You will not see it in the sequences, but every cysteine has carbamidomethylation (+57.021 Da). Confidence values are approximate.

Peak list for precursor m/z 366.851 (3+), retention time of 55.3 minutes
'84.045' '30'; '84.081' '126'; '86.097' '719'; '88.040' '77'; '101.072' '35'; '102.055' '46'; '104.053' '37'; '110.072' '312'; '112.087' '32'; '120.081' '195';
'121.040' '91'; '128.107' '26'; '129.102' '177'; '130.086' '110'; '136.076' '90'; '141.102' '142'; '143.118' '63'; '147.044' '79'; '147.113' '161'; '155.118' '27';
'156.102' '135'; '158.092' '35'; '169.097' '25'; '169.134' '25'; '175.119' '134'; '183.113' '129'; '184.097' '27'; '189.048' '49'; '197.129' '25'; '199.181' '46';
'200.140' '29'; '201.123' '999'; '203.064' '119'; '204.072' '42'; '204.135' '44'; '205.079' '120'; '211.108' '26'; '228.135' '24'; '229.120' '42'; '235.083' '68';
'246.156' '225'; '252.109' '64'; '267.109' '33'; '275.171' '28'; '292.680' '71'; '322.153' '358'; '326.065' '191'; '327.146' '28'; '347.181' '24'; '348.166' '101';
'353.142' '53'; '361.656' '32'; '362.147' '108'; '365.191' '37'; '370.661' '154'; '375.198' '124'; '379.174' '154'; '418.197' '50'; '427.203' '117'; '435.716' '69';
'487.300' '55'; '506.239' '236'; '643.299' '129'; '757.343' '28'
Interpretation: DILNHMEAR
Est. probability: 99%
Molecular formula: C45H75N15O15S
Calculated mass: 1097.5288 Da
Share of listed intensity explained: 57%
Bond coverage: 7 of 8
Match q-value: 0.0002
Protein: Arrestin C-terminal-like domain-containing protein (arrd-25, Q17624)
Precursor neutral mass: 1097.531 Da
What each peak is:
ion	m/z
Imm-E-H2O	84.045
Imm-L/I	86.097
a1	88.040
Imm-E	102.055
Imm-M	104.053
Imm-H	110.072
Imm-R-NH3	112.087
y1-NH3	158.092
y1	175.119
int(LN-CO)	200.140
a2	201.123
b2-H2O	211.108
int(LN)	228.135
b2	229.120
y2	246.156
int(NH)	252.109
y5^2	322.153
int(LNH)	365.191
y6-NH3^2	370.661
y3	375.198
y6^2	379.174
y7^2	435.716
y4	506.239
y5	643.299
y6	757.343

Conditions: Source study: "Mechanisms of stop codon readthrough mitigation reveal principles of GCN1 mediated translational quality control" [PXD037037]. The study's record names Caenorhabditis elegans and Homo sapiens. Digestion was done with trypsin. Spectra from Q Exactive HF, fragmentation method HCD.